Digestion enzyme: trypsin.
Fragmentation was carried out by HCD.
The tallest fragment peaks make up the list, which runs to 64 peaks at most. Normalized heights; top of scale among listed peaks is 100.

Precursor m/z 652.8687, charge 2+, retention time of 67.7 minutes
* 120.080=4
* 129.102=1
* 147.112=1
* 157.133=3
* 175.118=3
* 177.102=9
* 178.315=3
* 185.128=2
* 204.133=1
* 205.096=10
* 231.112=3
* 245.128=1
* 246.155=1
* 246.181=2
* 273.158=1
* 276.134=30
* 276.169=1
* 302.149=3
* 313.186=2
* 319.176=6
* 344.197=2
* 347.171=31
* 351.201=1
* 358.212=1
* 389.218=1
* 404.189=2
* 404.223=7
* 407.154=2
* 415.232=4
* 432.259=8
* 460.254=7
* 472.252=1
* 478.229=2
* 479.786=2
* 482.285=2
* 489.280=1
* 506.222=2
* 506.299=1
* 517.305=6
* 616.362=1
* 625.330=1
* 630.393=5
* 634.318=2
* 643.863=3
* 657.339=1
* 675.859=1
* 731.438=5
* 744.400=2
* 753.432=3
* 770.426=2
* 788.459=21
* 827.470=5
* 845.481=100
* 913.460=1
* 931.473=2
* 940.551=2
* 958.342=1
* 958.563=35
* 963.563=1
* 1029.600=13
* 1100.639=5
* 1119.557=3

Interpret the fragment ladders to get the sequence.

The neutral mass calculated from the precursor m/z 652.8687 and charge 2+ is 1303.723 Da.

The y series is read from the C-terminus and starts from water plus a proton (19.018):
y1 175.118: +156.100 = R
y2 246.155: +71.037 = A
y4 404.223: +158.068 = a mass that would fit A + S, or G + T
y5 517.305: +113.082 = L/I
y6 630.393: +113.088 = L/I
y7 731.438: +101.045 = T
y8 788.459: +57.021 = G
y9 845.481: +57.022 = G
y10 958.563: +113.082 = L/I
y11 1029.600: +71.037 = A
y12 1100.639: +71.039 = A
Delta mass, final y ion to intact peptide (MH+): 204.09 = a mass that would fit F + G

For the b series, read from the N-terminus and start from a proton (1.007):
b2 205.096: +204.089 = a mass that would fit F + G
b3 276.134: +71.038 = A
b4 347.171: +71.037 = A
b5 460.254: +113.083 = L/I

These singly charged ions give only part of the sequence: <204.089>AALGGTLL<158.068>AR. Any L could be I.

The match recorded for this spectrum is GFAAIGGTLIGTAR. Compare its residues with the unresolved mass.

GF weighs 204.090, for the gap of 204.089.
GT weighs 158.069, for the gap of 158.068.
The peptide's calculated mass is 1303.725 Da.

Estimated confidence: very strong
Peak assignments: 120.080 (Imm-F); 157.133 (int AI-CO); 175.118 (y1); 177.102 (a2); 185.128 (int AI); 205.096 (b2); 246.155 (y2); 276.134 (b3); 313.186 (int AAIG); 319.176 (a4); 347.171 (b4); 404.223 (y4); 432.259 (a5); 460.254 (b5); 479.786 (y10 2+); 506.299 (y11-H2O 2+); 517.305 (y5); 630.393 (y6); 643.863 (p-H2O 2+); 657.339 (b8-H2O); 731.438 (y7); 788.459 (y8); 827.470 (y9-H2O); 845.481 (y9); 940.551 (y10-H2O); 958.563 (y10); 1029.600 (y11); 1100.639 (y12)